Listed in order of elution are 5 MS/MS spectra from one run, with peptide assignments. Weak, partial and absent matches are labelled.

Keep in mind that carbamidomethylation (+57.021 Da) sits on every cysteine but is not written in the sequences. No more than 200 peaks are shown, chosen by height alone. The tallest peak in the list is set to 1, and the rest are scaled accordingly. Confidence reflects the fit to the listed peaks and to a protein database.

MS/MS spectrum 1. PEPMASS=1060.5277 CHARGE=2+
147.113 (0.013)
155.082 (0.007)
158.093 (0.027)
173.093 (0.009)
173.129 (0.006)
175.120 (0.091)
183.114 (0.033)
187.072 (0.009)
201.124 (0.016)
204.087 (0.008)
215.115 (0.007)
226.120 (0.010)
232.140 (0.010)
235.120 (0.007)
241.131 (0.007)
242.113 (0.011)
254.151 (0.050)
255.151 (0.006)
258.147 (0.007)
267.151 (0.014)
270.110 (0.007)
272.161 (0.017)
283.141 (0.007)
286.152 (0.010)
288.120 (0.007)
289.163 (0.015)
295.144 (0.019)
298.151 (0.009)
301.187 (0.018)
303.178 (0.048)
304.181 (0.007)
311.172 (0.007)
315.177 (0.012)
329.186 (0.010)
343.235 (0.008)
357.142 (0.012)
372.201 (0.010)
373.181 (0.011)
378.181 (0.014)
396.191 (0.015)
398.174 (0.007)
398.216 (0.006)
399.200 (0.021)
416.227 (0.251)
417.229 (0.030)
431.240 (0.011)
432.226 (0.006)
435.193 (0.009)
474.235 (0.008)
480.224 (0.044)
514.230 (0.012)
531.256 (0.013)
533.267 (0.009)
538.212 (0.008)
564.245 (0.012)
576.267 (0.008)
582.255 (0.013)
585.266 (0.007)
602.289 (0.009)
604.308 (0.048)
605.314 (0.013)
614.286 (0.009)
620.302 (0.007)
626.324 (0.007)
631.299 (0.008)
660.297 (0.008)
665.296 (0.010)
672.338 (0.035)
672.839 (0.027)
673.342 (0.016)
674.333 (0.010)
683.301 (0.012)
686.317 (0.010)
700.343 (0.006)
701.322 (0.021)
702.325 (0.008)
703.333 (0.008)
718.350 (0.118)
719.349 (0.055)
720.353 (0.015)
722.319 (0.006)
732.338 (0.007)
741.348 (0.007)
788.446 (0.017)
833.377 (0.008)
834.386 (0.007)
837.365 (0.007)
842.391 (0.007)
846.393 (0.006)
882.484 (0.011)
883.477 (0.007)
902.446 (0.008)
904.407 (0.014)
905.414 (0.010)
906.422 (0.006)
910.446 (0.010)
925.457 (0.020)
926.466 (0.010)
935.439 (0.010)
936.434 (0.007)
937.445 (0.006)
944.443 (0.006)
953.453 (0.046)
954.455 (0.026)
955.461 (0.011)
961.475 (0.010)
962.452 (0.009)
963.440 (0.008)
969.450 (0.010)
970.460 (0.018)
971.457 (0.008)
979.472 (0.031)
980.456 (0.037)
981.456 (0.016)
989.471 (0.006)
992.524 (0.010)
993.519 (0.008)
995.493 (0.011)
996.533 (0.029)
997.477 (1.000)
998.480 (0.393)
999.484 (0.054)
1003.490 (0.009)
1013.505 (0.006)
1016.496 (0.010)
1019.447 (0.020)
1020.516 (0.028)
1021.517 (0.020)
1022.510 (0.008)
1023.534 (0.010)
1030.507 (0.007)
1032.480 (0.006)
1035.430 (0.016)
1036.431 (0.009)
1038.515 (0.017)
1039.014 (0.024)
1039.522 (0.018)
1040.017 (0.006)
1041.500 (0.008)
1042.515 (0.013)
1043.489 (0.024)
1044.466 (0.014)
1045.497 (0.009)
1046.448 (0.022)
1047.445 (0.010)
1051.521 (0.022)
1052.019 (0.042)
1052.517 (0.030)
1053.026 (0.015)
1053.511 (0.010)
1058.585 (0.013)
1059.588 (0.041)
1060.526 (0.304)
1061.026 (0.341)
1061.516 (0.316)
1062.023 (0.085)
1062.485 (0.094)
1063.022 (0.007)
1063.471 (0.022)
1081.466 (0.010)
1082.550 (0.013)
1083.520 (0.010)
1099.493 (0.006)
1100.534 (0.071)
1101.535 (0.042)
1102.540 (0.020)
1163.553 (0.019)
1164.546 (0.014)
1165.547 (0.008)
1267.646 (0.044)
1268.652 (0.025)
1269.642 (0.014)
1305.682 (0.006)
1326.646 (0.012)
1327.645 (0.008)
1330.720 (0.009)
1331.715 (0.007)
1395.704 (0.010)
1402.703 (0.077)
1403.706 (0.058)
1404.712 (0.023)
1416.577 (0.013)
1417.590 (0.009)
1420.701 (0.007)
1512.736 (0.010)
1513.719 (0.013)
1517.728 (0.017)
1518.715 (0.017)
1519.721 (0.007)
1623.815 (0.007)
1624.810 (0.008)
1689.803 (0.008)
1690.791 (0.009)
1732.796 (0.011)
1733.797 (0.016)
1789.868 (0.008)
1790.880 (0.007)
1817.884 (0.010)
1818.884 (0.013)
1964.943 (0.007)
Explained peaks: no assignments
Candidate: not identified
Observed mass: 2119.041 Da

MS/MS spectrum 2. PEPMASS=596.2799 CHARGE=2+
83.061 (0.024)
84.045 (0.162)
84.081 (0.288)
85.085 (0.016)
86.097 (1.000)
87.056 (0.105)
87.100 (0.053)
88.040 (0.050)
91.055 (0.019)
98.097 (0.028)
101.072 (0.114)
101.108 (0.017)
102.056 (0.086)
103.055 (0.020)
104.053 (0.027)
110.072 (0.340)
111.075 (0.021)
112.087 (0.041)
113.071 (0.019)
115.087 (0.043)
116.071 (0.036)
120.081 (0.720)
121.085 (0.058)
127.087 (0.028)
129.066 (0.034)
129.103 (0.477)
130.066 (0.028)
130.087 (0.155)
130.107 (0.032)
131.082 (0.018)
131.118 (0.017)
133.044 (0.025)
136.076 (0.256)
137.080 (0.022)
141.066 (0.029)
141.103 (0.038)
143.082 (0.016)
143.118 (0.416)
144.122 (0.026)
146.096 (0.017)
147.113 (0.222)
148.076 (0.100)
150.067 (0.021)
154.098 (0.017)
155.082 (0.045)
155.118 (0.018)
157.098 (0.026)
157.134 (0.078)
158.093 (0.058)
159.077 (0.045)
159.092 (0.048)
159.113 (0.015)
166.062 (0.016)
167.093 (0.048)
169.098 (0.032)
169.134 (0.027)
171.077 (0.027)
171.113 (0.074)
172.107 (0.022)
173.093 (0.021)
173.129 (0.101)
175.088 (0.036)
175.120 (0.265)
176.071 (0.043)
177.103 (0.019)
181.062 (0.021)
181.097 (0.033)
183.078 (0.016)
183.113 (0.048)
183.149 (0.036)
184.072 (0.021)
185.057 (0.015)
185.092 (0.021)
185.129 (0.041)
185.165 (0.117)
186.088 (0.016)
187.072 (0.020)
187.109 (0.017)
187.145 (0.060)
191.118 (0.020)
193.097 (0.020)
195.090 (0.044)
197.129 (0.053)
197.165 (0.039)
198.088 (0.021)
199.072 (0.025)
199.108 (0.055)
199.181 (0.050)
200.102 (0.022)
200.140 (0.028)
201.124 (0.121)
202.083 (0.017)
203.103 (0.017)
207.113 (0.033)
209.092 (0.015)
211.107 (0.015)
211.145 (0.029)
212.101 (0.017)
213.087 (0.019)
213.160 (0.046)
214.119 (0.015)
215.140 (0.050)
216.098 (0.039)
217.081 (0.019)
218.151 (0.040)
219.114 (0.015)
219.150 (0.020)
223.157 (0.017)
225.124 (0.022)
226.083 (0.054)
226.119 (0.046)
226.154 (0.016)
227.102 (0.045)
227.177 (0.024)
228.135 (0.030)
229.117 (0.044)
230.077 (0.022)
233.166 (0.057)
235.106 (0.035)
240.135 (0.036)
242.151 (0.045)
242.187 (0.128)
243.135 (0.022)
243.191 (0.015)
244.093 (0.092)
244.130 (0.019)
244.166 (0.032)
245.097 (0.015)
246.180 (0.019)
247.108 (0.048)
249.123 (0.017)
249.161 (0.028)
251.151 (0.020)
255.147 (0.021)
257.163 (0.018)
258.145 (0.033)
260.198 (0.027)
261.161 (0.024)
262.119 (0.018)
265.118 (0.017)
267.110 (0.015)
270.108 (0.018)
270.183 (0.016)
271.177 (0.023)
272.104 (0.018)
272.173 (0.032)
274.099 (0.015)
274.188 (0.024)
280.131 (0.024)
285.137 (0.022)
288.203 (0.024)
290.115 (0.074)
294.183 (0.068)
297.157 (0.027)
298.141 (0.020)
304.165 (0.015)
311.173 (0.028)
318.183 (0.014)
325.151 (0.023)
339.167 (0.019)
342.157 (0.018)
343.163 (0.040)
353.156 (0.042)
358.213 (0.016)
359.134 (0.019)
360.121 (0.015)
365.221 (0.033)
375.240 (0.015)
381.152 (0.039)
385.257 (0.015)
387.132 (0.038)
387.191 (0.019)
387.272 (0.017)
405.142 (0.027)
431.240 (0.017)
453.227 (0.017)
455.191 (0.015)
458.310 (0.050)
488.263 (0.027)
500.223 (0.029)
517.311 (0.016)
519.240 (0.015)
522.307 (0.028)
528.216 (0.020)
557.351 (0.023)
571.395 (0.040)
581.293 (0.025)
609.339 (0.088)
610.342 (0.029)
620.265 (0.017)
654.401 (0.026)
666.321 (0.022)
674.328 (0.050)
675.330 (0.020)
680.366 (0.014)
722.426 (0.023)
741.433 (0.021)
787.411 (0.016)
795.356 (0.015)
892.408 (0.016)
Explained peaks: no assignments
Candidate: no peptide assigned
Observed mass: 1190.545 Da

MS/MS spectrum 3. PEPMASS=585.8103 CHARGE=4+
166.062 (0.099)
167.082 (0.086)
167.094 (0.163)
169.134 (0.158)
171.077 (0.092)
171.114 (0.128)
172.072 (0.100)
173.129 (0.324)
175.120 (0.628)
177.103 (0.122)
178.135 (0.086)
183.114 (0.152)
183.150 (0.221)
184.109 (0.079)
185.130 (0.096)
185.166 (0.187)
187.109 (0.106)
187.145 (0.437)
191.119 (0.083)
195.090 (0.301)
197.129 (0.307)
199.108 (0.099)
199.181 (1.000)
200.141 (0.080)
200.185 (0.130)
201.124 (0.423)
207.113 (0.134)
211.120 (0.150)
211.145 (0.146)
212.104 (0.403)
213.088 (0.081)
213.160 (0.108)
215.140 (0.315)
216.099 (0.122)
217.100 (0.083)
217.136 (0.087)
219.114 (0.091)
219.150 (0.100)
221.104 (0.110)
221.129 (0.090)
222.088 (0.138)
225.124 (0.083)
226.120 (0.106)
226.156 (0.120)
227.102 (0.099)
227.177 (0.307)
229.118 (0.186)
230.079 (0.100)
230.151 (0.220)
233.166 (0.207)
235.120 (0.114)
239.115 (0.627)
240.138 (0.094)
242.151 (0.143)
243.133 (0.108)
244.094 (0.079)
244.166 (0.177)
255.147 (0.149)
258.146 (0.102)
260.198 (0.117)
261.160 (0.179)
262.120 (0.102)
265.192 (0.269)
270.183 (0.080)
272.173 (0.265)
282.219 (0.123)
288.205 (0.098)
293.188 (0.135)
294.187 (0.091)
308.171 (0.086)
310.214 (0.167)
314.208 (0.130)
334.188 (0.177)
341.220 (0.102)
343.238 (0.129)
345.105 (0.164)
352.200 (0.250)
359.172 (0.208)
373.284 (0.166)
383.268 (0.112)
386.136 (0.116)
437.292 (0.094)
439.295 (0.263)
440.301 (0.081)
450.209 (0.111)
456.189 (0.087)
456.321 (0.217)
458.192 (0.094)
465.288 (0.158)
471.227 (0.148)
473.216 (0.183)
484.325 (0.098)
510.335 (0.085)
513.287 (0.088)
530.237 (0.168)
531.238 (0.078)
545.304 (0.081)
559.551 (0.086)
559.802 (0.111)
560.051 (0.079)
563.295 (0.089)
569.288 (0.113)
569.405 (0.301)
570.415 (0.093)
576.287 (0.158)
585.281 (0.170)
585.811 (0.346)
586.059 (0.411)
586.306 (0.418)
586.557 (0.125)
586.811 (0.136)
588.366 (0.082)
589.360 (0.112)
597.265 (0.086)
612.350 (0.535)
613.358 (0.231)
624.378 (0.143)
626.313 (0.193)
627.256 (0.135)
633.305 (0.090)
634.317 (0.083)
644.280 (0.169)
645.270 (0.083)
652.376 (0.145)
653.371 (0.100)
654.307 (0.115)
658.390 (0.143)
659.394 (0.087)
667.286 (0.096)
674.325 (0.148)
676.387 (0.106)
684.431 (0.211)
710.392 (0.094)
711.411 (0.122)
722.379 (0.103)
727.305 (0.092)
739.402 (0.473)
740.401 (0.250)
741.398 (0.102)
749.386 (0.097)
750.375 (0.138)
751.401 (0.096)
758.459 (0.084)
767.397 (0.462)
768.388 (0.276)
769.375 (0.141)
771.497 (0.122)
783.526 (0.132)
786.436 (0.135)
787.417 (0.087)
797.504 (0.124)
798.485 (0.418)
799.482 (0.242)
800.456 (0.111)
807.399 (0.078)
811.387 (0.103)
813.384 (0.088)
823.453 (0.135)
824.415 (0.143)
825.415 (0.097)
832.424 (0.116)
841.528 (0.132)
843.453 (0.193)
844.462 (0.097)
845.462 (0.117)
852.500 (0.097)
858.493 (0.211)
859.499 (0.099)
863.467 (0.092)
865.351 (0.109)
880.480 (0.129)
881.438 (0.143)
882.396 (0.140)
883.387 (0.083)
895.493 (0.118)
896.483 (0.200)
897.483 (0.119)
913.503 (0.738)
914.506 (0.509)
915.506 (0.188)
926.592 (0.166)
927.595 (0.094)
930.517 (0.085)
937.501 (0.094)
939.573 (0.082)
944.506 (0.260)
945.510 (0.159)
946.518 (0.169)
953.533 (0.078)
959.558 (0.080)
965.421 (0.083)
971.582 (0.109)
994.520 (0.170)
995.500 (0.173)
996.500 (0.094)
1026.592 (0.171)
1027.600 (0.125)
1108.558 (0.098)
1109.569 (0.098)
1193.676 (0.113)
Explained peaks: no assignments
Candidate: no peptide assigned
Observed mass: 2339.212 Da

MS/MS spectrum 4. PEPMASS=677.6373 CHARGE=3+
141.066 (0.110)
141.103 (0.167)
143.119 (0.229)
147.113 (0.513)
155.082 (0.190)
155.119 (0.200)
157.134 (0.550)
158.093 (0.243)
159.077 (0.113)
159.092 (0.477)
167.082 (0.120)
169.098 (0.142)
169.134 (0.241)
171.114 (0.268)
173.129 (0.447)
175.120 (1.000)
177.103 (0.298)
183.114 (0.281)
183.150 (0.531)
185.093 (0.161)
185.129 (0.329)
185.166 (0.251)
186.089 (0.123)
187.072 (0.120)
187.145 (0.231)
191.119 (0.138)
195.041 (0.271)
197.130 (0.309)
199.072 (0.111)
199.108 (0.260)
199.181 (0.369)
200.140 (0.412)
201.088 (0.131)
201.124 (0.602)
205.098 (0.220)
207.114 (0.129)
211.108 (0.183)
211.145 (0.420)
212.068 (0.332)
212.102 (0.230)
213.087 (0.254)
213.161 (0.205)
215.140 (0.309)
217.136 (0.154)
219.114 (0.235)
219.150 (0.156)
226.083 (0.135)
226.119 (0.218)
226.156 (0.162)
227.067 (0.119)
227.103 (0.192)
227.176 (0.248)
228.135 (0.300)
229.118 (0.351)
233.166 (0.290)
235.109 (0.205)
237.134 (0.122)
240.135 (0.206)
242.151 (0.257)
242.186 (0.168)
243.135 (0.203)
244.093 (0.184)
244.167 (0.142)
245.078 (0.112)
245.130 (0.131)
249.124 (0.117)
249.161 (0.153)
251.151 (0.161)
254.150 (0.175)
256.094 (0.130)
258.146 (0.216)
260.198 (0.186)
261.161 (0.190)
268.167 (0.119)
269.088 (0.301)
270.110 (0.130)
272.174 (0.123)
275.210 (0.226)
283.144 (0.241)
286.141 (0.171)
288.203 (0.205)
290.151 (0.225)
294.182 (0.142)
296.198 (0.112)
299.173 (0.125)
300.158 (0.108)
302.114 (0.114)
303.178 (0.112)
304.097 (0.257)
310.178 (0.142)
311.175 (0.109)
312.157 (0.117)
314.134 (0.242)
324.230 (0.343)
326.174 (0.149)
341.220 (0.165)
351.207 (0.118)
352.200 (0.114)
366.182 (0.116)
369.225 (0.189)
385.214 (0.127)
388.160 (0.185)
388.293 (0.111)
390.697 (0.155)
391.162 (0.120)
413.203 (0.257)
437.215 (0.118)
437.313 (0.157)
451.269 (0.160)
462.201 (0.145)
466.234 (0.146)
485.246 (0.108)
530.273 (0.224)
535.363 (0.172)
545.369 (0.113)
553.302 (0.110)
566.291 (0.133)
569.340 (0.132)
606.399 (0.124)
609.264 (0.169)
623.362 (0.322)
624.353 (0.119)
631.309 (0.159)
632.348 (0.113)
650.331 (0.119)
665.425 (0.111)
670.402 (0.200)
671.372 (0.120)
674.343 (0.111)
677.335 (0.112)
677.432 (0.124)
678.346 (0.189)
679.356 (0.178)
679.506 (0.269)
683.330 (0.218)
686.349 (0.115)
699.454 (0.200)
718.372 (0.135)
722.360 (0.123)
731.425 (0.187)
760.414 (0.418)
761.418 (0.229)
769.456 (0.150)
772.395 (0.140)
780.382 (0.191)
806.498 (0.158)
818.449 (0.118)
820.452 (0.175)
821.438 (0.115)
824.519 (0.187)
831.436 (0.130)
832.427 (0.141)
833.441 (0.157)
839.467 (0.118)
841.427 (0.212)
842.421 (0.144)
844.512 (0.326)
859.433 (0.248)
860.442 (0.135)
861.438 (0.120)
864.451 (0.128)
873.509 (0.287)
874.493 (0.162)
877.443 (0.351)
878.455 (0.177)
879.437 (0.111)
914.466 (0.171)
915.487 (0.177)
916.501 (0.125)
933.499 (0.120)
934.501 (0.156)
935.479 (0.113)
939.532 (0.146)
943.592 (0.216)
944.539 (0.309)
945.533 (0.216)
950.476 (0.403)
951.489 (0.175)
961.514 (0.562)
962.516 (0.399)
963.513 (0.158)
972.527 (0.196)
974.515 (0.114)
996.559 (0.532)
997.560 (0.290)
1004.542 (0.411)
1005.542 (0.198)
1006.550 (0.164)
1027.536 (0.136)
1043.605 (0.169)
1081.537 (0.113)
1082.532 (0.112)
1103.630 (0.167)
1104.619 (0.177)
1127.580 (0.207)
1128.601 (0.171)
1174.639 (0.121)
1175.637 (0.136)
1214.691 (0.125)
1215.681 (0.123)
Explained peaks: no assignments
Candidate: none found
Observed mass: 2029.890 Da

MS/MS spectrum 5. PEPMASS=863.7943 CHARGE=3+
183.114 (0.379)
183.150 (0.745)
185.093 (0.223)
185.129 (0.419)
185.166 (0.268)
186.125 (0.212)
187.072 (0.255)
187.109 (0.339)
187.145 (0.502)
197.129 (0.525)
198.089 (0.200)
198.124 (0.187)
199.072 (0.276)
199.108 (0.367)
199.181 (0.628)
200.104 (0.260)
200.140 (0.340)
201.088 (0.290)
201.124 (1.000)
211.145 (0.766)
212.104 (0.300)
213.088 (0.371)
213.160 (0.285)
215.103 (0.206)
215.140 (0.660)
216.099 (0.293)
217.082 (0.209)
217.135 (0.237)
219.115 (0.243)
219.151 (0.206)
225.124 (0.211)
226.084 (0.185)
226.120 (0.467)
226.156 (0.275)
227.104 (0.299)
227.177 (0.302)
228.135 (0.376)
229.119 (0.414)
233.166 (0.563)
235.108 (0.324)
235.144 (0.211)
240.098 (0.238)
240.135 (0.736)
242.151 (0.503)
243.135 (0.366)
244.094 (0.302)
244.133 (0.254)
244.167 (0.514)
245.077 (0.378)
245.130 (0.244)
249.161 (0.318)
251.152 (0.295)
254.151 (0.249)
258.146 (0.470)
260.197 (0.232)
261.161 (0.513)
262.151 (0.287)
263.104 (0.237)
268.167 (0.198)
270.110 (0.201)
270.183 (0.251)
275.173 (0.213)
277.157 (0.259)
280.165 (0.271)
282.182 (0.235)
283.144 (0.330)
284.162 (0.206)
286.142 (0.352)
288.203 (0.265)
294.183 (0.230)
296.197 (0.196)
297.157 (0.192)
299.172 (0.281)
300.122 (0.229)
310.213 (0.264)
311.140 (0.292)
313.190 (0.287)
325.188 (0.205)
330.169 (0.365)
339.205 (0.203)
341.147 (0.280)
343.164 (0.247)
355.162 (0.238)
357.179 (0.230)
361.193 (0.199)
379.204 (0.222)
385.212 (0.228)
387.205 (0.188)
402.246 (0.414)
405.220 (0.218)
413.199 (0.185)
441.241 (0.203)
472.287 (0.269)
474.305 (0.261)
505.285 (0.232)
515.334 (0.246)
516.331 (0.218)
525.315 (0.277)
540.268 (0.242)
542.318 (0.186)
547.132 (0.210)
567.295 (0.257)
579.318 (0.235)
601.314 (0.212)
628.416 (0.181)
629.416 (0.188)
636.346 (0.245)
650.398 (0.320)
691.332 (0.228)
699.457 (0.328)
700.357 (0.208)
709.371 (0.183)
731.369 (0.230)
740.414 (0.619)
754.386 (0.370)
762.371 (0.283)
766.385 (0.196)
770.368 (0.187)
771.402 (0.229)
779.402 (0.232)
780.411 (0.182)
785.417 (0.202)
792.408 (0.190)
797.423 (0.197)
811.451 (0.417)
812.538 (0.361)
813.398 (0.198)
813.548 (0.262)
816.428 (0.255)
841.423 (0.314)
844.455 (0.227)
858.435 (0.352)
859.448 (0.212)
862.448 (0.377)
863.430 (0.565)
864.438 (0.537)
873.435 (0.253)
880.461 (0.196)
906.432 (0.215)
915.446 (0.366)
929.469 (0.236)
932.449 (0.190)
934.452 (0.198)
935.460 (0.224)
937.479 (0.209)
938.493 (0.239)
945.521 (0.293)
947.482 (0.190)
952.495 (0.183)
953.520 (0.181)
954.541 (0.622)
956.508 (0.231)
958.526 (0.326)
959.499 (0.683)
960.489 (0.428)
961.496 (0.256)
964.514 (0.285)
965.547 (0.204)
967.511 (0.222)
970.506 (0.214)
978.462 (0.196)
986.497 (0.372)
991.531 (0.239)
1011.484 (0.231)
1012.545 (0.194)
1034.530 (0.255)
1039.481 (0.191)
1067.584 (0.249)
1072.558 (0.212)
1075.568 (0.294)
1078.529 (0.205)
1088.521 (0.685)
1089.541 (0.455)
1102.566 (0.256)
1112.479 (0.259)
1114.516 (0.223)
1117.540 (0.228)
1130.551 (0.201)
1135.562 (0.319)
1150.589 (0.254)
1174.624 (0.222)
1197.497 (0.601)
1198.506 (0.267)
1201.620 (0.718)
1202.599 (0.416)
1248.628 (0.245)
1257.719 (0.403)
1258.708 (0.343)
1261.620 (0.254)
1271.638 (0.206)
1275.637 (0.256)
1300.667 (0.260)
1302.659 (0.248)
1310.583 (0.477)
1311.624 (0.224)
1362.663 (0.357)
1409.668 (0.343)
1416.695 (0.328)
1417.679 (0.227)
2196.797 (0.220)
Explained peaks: no assignments
Candidate: none found
Observed mass: 2588.361 Da

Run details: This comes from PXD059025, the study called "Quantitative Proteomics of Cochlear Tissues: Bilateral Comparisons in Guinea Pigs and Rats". The study's record names Rattus norvegicus and Cavia porcellus. Conditions of this sample: run type: fraction series; material: cochlea (whole tissue); health: healthy; extract: SDS-PAGE in-gel trypsin digest; fraction: gel slice 4. Enzyme used for proteolysis: trypsin. Spectra were acquired by HCD fragmentation; the instrument was Q Exactive.